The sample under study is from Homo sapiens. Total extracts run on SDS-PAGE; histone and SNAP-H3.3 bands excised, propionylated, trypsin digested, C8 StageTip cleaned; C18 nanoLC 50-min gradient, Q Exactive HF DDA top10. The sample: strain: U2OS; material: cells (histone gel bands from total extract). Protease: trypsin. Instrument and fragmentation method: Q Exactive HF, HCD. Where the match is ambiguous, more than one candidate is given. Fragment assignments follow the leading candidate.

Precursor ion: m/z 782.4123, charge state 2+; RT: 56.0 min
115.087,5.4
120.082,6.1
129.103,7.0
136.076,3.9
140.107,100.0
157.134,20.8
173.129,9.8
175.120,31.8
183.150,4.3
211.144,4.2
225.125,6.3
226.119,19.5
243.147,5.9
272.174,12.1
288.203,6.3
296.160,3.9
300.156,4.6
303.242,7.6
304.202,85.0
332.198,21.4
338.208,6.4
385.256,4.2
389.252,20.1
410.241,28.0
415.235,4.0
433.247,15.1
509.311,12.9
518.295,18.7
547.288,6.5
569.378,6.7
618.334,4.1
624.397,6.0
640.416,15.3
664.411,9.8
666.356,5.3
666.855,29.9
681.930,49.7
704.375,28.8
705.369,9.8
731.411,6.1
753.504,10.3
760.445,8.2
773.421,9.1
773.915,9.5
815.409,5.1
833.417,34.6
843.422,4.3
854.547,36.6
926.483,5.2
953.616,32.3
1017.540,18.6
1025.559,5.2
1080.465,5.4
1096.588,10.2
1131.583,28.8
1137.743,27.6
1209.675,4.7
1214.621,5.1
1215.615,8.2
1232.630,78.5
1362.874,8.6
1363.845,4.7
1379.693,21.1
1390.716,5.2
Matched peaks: 120.082 imm. F | 157.134 a1 | 175.120 y1 | 288.203 y2 | 304.202 a2 | 332.198 b2 | 389.252 y3 | 415.235 b3-H2O | 433.247 b3 | 518.295 y4 | 547.288 b4 | 704.375 y5 | 731.411 b5 | 815.409 y6-H2O | 833.417 y6 | 843.422 b6-NH3 | 1017.540 y7 | 1131.583 y8 | 1214.621 y9-H2O | 1215.615 y9-NH3 | 1232.630 y9 | 1379.693 y10
First choice: K[Propionyl]FTNK[Propionyl]EWETIR (0.90)
Molecular formula: C72H110N18O21
Monoisotopic mass: 1562.8093 Da
Precursor error: +0.5 ppm
Source protein: L-aminoadipate-semialdehyde dehydrogenase-phosphopantetheinyl transferase (AASDHPPT, Q9NRN7)
Neutral mass: 1562.810 Da
Order taken from the database: none